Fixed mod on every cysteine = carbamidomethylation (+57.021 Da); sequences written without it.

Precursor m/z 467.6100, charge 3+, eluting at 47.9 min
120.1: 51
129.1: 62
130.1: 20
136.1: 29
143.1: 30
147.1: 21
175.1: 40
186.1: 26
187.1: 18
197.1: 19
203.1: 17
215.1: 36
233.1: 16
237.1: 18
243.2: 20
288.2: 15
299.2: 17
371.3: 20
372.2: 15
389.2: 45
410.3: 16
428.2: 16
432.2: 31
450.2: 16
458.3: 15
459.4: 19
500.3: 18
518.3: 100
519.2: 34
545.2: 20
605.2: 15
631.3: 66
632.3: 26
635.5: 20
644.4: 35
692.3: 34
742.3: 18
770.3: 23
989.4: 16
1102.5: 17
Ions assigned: {"a2": 143.1, "y1": 175.1, "y2": 288.2, "b3": 299.2, "y6-H2O++ or y3-H2O": 371.3, "y3": 389.2, "y4-H2O": 500.3, "y4": 518.3, "y4 isotope": 519.2, "y5": 631.3, "y5 isotope": 632.3, "y11-H2O++": 635.5, "y11++": 644.4, "b7": 770.3, "y8": 989.4, "y9": 1102.5}
Peptide call: IGKLETQIETLR
Chance of being right: 0.99
Next best: none found
Mods: none; Calculated monoisotopic mass: 1399.8035 Da; Precursor mass error: +3.3 ppm; Bond coverage: 8 of 11; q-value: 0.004; From protein: Uncharacterized protein (A0A913WWE5); Stretches of unproven order: G2-K3, E5-Q7

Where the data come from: Sample organism: Exaiptasia diaphana. Sample details: material: host tissue fraction (symbionts removed). Digestion was done with trypsin. Tandem mass spectra were obtained on Orbitrap Fusion Lumos by means of HCD fragmentation. MS2 resolution: low (0.5 m/z tolerance).